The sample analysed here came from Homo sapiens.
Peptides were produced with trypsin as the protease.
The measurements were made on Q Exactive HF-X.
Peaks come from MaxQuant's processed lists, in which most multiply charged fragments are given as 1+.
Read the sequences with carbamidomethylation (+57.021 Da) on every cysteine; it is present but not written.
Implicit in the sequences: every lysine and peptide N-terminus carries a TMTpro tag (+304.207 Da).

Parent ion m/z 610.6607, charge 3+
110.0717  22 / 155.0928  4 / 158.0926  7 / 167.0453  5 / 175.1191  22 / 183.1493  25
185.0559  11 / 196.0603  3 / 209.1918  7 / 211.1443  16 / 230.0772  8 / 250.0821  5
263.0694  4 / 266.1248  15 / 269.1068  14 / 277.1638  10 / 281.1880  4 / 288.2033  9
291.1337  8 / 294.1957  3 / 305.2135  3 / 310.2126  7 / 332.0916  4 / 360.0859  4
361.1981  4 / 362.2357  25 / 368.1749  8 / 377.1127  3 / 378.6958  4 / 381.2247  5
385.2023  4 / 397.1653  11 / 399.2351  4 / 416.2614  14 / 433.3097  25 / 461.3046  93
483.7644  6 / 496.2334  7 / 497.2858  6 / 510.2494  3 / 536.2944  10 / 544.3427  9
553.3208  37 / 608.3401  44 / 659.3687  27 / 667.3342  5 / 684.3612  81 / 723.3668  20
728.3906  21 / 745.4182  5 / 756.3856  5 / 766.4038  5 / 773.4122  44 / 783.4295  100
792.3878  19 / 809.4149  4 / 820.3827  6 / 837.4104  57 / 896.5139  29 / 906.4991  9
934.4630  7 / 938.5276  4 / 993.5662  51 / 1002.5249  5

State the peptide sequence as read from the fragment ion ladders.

The precursor is at m/z 610.6607, its charge is 3+, and its neutral mass is 1828.960 Da.

y series, C-terminal residue first, counted from water plus a proton (19.018):
y1 175.1191: +156.1013 = R
y2 288.2033: +113.0842 = L/I
y3 416.2614: +128.0581 = Q
y4 553.3208: +137.0594 = H
y5 684.3612: +131.0404 = M
y6 783.4295: +99.0683 = V
y7 896.5139: +113.0844 = L/I
y8 993.5662: +97.0523 = P
Step from the last y ion to MH+: 836.40 = an unassigned stretch

b series from the N-terminal end, starting value H+ (1.007):
b1 362.2357: +361.2284 = G with the terminal +304.21
b2 461.3046: +99.0689 = V
b3 608.3401: +147.0355 = M(+15.99)
b4 723.3668: +115.0267 = D
b5 837.4104: +114.0436 = N
b6 934.4630: +97.0526 = P

The sequence assigned to this spectrum is GVM(+15.99)DNPLVMHQLR, and its computed mass is 1828.961 Da. These steps cannot tell L from I.

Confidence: 99%
Fragment ions:
783.4295 y6
461.3046 b2
684.3612 y5
837.4104 b5
993.5662 y8
773.4122 b5-CH4SO
608.3401 b3
553.3208 y4
896.5139 y7
659.3687 b4-CH4SO
362.2357 b1
433.3097 a2
183.1493 int PL-CO
175.1191 y1
110.0717 immonium H
723.3668 b4
211.1443 int PL
266.1248 int HQ
416.2614 y3
269.1068 int MH
397.1653 int MHQ
277.1638 y4²⁺
536.2944 y4-NH3
544.3427 b3-CH4SO
288.2033 y2
230.0772 int DN
368.1749 int VMH
310.2126 int PLV
496.2334 int VMHQ
158.0926 y1-NH3
934.4630 b6
497.2858 y8²⁺
820.3827 b5-NH3
667.3342 y5-NH3
766.4038 y6-NH3
399.2351 y3-NH3
809.4149 a5
263.0694 int M(+15.99)D
377.1127 int M(+15.99)DN
305.2135 whole tag
510.2494 int MHQL